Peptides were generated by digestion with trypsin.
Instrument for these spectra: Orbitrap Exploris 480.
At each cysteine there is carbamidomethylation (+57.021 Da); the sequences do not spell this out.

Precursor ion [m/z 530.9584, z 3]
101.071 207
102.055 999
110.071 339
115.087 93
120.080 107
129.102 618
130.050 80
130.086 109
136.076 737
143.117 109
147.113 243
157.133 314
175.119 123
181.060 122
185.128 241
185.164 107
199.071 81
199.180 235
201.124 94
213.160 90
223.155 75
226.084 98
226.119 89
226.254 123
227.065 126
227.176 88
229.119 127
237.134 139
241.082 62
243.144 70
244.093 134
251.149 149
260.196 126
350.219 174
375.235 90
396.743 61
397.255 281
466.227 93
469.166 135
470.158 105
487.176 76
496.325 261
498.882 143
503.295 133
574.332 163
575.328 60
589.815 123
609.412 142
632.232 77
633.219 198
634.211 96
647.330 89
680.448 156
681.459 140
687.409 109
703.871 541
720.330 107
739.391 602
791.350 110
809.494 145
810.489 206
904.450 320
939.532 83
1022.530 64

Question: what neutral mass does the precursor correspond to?
The m/z less the proton mass (1.00728), all multiplied by 3, is 1589.853 Da.

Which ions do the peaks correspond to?
136.076 (immonium Y) | 739.391 (y13++) | 703.871 (y12++) | 904.450 (b8) | 157.133 (a2) | 185.128 (b2) | 101.071 (immonium Q) | 574.332 (y5) | 503.295 (y4) | 589.815 (y10++) | 175.119 (y1) | 687.409 (y6) | 375.235 (y3) | 647.330 (y11++) | 243.144 (y4-H2O++) | 1022.530 (y9)

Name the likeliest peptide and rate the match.
IAIDRGYDIAQISR
Probability: 99%
Runners-up: none
Apparently also in the isolation window: QDENYEEAIVHLK, charge 3, m/z 529.93; its peaks: 147.113 (y1) | 244.093 (b2) | 260.196 (y2) | 397.255 (y3) | 487.176 (b4) | 496.325 (y4) | 609.412 (y5) | 680.448 (y6)